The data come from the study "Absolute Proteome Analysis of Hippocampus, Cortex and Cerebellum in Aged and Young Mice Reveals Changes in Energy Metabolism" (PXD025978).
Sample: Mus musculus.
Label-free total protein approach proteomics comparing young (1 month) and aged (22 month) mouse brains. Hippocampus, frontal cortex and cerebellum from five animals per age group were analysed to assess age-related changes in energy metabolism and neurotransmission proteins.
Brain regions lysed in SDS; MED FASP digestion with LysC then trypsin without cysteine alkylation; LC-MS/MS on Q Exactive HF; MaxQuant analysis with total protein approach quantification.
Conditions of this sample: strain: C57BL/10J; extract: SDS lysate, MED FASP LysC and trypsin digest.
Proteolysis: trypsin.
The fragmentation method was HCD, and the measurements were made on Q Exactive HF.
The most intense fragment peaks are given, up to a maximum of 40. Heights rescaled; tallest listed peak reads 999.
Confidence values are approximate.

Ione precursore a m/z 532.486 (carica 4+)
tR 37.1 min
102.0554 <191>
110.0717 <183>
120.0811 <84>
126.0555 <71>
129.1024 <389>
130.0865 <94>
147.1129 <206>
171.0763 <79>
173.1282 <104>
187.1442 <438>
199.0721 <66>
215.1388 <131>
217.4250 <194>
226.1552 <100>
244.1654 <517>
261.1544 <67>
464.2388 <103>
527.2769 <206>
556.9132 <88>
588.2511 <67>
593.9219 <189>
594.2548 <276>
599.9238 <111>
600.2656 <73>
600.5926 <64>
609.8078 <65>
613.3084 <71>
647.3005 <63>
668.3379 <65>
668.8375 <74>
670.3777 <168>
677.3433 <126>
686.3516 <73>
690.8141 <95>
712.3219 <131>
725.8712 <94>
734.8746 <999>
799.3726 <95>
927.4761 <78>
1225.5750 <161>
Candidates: {"ESLENMMQRHEEEAHEK": "90%"}
Calculated mass: 2125.9157 Da
Backbone bonds with an ion: 4 of 16
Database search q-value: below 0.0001
Measured neutral mass: 2125.915 Da
Order not fixed by the main ion series: E1-L3, N5-M6, M7-E16
Peaks accounted for: 147.1129 y1; 712.3219 y11++; 556.9132 y13+++; 599.9238 y14+++; 129.1024 y1-H2O; 130.0865 y1-NH3; 199.0721 b2-H2O; 102.0554 a1; 110.0717 imm. H